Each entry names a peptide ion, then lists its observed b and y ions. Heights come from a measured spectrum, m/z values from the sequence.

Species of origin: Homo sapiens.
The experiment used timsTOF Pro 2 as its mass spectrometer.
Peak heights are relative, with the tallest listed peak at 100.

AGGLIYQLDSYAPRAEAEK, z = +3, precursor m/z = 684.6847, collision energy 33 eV
299.171[100%] <b4>
347.193[89%] <y3>
412.255[68%] <b5>
561.283[95%] <y10++>
575.319[61%] <b6>
618.796[85%] <y11++>
675.338[54%] <y12++>
739.368[77%] <y13++>
800.426[96%] <y7>
816.461[54%] <b8>
820.899[87%] <y14++>
871.463[72%] <y8>
877.441[81%] <y15++>
933.983[38%] <y16++>
962.494[49%] <y17++>
991.005[35%] <y18++>
1034.526[60%] <y9>
1121.559[17%] <y10>
1236.585[28%] <y11>
1349.670[7%] <y12>
1349.674[27%] <b13>

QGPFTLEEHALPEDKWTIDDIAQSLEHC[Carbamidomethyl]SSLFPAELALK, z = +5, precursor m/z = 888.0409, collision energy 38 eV
371.229[50%] <y7++>
444.318[5%] <y4>
444.763[83%] <y8++>
520.246[60%] <b9++>
555.764[65%] <b10++>
573.361[41%] <y5>
644.398[38%] <y6>
736.882[52%] <y13++>
741.451[100%] <y7>
773.383[40%] <b7>
801.403[74%] <y14++>
857.945[53%] <y15++>
888.519[66%] <y8>
901.461[51%] <y16++>
1001.009[58%] <y18++>
1039.484[27%] <b9>
1057.551[8%] <y19++>
1115.065[63%] <y20++>
1172.578[46%] <y21++>
1175.667[51%] <y11>
1229.120[35%] <y22++>
1279.644[54%] <y23++>

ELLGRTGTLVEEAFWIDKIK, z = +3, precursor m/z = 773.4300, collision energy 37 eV
243.134[60%] <b2>
356.218[32%] <b3>
388.292[71%] <y3>
401.745[76%] <y6++>
471.274[60%] <b9++>
475.279[81%] <y7++>
503.319[87%] <y4>
510.797[65%] <y8++>
520.809[56%] <b10++>
569.341[43%] <b5>
575.319[64%] <y9++>
585.330[98%] <b11++>
616.403[30%] <y5>
639.840[45%] <y10++>
649.851[26%] <b12++>
685.370[46%] <b13++>
689.374[46%] <y11++>
727.410[33%] <b7>
802.482[73%] <y6>
828.457[13%] <b8>
875.475[34%] <y15++>
941.541[54%] <b9>
949.551[100%] <y7>
953.525[50%] <y16++>
982.036[97%] <y17++>
1020.588[43%] <y8>
1038.578[46%] <y18++>
1040.610[36%] <b10>
1086.589[68%] <b19++>
1149.630[39%] <y9>
1169.652[44%] <b11>
1278.673[15%] <y10>
1298.695[27%] <b12>
1369.732[50%] <b13>
1377.741[22%] <y11>
1516.801[49%] <b14>

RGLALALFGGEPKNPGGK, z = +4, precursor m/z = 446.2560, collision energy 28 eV
261.156[47%] <y3>
349.203[50%] <y7++>
358.208[56%] <y4>
398.251[81%] <b4>
442.235[25%] <y9++>
470.746[66%] <y10++>
472.251[28%] <y5>
511.335[56%] <b5>
544.280[44%] <y11++>
582.372[100%] <b6>
600.346[30%] <y6>
600.822[29%] <y12++>
636.341[30%] <y13++>
695.456[25%] <b7>
697.399[50%] <y7>
883.463[4%] <y9>
940.485[25%] <y10>
1087.553[18%] <y11>